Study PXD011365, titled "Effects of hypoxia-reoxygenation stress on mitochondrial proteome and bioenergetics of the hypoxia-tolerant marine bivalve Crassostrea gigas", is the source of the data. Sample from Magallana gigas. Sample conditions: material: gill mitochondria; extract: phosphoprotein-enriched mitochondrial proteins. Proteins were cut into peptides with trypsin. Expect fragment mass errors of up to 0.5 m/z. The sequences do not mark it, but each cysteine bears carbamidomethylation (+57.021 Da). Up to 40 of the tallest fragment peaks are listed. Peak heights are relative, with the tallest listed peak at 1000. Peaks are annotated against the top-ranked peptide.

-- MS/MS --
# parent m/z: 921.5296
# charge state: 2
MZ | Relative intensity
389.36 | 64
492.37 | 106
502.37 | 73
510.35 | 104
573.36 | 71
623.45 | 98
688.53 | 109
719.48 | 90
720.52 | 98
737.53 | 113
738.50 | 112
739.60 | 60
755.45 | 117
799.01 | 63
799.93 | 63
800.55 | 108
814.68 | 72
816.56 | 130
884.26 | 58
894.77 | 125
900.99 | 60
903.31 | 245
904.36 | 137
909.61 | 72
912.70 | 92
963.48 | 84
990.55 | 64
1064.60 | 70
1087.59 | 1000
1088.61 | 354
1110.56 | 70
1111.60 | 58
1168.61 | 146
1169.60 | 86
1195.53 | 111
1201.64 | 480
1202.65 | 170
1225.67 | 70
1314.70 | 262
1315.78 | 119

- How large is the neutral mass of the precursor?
  The value is 1841.045 Da, the product of (m/z − 1.00728) and 2.

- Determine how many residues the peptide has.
  Residue count: 17.

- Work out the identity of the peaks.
  1087.59 -> y10, 1201.64 -> y11, 1088.61 -> y10 13C, 1314.70 -> y12, 1202.65 -> y11 13C, 816.56 -> y7, 1315.78 -> y12 13C, 755.45 -> b7, 737.53 -> b7-H2O, 688.53 -> y5, 510.35 -> b5-H2O, 623.45 -> b6-H2O, 912.70 -> parent-H2O++, 502.37 -> y4, 814.68 -> y15++, 389.36 -> y3, 990.55 -> y9

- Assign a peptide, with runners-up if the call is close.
  1. LTISILNPSSGAWILTR (prob. 0.99)

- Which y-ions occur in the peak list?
  y3, y4, y5, y7, y9, y10, y11, y12 and y15.